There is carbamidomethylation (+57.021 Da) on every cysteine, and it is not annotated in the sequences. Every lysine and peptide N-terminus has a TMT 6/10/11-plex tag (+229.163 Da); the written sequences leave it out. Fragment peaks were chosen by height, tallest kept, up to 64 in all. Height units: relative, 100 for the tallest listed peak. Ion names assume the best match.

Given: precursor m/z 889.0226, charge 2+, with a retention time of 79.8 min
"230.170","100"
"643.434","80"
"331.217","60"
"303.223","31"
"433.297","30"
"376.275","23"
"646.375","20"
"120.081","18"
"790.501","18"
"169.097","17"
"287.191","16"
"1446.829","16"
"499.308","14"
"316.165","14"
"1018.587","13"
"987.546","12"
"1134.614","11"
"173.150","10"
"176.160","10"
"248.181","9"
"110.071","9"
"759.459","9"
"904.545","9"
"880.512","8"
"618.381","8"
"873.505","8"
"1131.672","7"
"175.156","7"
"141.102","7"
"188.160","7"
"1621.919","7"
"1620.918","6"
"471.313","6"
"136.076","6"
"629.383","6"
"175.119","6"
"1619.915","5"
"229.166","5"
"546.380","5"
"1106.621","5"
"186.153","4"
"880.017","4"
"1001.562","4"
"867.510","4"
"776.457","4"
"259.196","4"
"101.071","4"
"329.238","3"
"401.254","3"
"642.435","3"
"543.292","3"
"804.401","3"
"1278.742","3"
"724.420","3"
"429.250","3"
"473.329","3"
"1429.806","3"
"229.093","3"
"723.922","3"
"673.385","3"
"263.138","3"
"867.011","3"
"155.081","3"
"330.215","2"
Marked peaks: cleaved tag (230.170); y4 (643.434); b1 (331.217); a1 (303.223); y2 (433.297); y1 (376.275); b4 (646.375); imm. F (120.081); y5 (790.501); internal-PA (169.097); y11 (1446.829); b3 (499.308); internal-PAF (316.165); y7 (1018.587); b7 (987.546); b8 (1134.614); b5 (759.459); y6 (904.545); p-NH3^2 (880.512); a4 (618.381); b6 (873.505); y8 (1131.672); internal-PA-CO (141.102); a3 (471.313); y3 (546.380); a8 (1106.621); p-H2O^2 (880.017); y7-NH3 (1001.562); internal-PAFLN (543.292); y9 (1278.742); y11^2 13C (724.420); internal-PAFL (429.250); y11-NH3 (1429.806); internal-NN (229.093); y11^2 (723.922)
Likeliest peptide: TPAFLNNFPLGK
How sure: 0.99
Elemental formula: C79[13C]8H135N17[15N]2O20
Precursor error: -1.9 ppm
Explained intensity: 78%
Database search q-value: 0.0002
Source protein: Eukaryotic translation elongation factor 1 gamma (EEF1G, A0A669B9X7)
Protein positions: 55-66
Observed mass: 1776.031 Da
Order not shown by the fragments: P2-A3

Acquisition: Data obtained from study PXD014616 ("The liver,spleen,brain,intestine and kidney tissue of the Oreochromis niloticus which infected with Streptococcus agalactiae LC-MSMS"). Origin (species): Oreochromis niloticus niloticus. Cleavage enzyme: trypsin. Instrument: Q Exactive, HCD.